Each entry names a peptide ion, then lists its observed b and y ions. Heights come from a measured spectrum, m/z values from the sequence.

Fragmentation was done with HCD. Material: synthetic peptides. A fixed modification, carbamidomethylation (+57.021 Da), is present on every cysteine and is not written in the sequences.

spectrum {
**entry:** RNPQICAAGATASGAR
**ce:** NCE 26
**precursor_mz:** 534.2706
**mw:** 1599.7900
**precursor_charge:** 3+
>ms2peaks
(175.1190 | 1.0) y1
(248.6350 | 6.0) b4++
(271.1513 | 4.0) b2
(281.6508 | 4.0) y6++
(303.1775 | 8.0) y3
(305.1770 | 14.0) b5++
(381.1987 | 3.0) y9++
(385.1923 | 20.0) b6++
(390.2096 | 26.0) y4
(420.7109 | 28.0) b7++
(456.2294 | 26.0) b8++
(461.2467 | 34.0) y5
(484.7402 | 25.0) b9++
(496.2627 | 31.0) b4
(496.7325 | 5.0) y11++
(520.2587 | 7.0) b10++
(562.2944 | 55.0) y6
(570.7826 | 5.0) b11++
(609.3467 | 38.0) b5
(633.3315 | 21.0) y7
(690.3529 | 100.0) y8
(761.3900 | 37.0) y9
(769.3774 | 15.0) b6
(832.4272 | 26.0) y10
(840.4145 | 28.0) b7
(911.4516 | 12.0) b8
(968.4731 | 10.0) b9
(992.4578 | 8.0) y11
(1039.5101 | 5.0) b10
}

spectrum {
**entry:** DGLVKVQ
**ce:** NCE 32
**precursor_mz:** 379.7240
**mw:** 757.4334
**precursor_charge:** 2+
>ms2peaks
(147.0764 | 20.0) y1
(173.0557 | 15.0) b2
(246.1448 | 51.0) y2
(286.1397 | 17.0) b3
(293.6998 | 4.0) y5++
(374.2398 | 57.0) y3
(385.2082 | 6.0) b4
(473.3082 | 100.0) y4
(586.3923 | 8.0) y5
(612.3715 | 5.0) b6
(643.4138 | 2.0) y6
}

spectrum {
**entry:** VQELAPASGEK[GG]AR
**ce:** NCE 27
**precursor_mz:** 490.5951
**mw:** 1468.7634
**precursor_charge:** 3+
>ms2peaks
(175.1190 | 3.0) y1
(228.1343 | 27.0) b2
(246.1561 | 6.0) y2
(309.1719 | 2.0) y4++
(337.6826 | 7.0) y5++
(357.1768 | 9.0) b3
(381.1987 | 12.0) y6++
(465.2436 | 100.0) y8++
(470.2609 | 4.0) b4
(488.2939 | 11.0) y3
(500.7621 | 27.0) y9++
(541.2980 | 22.0) b5
(557.3042 | 2.0) y10++
(612.8146 | 6.0) b11++
(617.3365 | 8.0) y4
(621.8255 | 8.0) y11++
(638.3508 | 2.0) b6
(674.3580 | 25.0) y5
(685.8548 | 2.0) y12++
(709.3879 | 3.0) b7
(761.3900 | 34.0) y6
(832.4272 | 14.0) y7
(929.4799 | 37.0) y8
(1000.5170 | 5.0) y9
}

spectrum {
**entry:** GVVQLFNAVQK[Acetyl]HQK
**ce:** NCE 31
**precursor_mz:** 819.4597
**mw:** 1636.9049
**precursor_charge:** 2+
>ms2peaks
(147.1128 | 5.0) y1
(157.0972 | 18.0) b2
(256.1656 | 24.0) b3
(275.1714 | 7.0) y2
(384.2242 | 14.0) b4
(412.2303 | 33.0) y3
(497.3082 | 12.0) b5
(497.7751 | 2.0) y8++
(571.3093 | 3.0) y9++
(582.3358 | 23.0) y4
(627.8513 | 12.0) y10++
(644.3766 | 4.0) b6
(691.8806 | 13.0) y11++
(710.3944 | 31.0) y5
(741.4148 | 17.0) y12++
(758.4196 | 3.0) b7
(809.4628 | 31.0) y6
(829.4567 | 6.0) b8
(880.4999 | 27.0) y7
(928.5251 | 2.0) b9
(994.5428 | 64.0) y8
(1141.6113 | 100.0) y9
(1254.6953 | 48.0) y10
(1363.7480 | 3.0) b12
(1382.7539 | 14.0) y11
}

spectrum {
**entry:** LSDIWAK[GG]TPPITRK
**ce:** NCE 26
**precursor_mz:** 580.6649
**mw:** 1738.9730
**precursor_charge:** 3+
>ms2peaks
(147.1128 | 5.0) y1
(201.1234 | 26.0) b2
(307.7029 | 2.0) y5++
(316.1503 | 27.0) b3
(356.2292 | 53.0) y6++
(404.2616 | 3.0) y3
(406.7531 | 4.0) y7++
(429.2344 | 10.0) b4
(515.2719 | 5.0) b8++
(527.8220 | 10.0) y8++
(563.3406 | 27.0) y9++
(614.3984 | 26.0) y5
(615.3137 | 5.0) b5
(656.3802 | 85.0) y10++
(686.3508 | 4.0) b6
(711.4512 | 59.0) y6
(712.9222 | 30.0) y11++
(770.4357 | 80.0) y12++
(812.4988 | 15.0) y7
(813.9517 | 100.0) y13++
(928.4887 | 3.0) b7
(1029.5364 | 9.0) b8
(1054.6367 | 4.0) y8
(1125.6738 | 3.0) y9
}

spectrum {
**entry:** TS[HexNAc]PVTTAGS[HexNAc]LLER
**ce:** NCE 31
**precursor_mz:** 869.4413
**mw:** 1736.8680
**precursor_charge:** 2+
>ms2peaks
(175.1190 | 65.0) y1
(304.1616 | 18.0) y2
(417.2456 | 22.0) y3
(530.3297 | 15.0) y4
(673.8618 | 15.0) y11++
(948.4996 | 60.0) y7
(1049.5474 | 26.0) y8
(1150.5950 | 43.0) y9
(1249.6635 | 3.0) y10
(1346.7162 | 100.0) y11
}